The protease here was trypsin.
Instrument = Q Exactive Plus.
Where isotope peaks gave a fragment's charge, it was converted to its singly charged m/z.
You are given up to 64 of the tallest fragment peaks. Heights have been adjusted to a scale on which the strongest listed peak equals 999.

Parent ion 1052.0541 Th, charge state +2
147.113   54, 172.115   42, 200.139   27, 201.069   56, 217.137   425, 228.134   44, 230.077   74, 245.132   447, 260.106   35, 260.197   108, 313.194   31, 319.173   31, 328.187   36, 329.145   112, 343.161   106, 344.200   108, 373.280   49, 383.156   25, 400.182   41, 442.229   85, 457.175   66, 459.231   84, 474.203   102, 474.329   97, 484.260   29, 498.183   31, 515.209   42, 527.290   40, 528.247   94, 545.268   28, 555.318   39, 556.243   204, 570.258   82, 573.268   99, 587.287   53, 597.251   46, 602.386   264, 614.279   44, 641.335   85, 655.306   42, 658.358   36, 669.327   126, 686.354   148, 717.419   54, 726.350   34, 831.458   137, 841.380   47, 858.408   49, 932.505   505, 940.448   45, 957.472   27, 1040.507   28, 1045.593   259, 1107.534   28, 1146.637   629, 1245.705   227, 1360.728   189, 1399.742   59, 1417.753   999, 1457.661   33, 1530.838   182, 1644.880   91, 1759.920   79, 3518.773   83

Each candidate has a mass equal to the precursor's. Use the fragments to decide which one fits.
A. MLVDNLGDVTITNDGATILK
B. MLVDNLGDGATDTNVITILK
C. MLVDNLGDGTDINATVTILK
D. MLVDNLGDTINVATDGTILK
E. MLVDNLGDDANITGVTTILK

A
For the b and y ions, the match counts are 23 for A, 16 for B, 16 for C, 16 for D and 16 for E.

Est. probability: 99%
Fragment ions:
147.113: y1
200.139: internal-NL-CO
217.137: a2
228.134: internal-NL
230.077: internal-DN
245.132: b2
260.197: y2
328.187: internal-LVD
329.145: internal-VDN
343.161: internal-DNL
344.200: b3
373.280: y3
400.182: internal-DNLG
442.229: internal-LVDN
459.231: b4
474.329: y4
556.243: b5-NH3
573.268: b5
602.386: y6
658.358: a6
669.327: b6-NH3
686.354: b6
717.419: y7
726.350: b7-NH3
831.458: y8
841.380: b8-NH3
858.408: b8
932.505: y9
940.448: b9-NH3
957.472: b9
1040.507: b10-H2O
1045.593: y10
1146.637: y11
1245.705: y12
1360.728: y13
1399.742: y14-H2O
1417.753: y14
1530.838: y15
1644.880: y16
1759.920: y17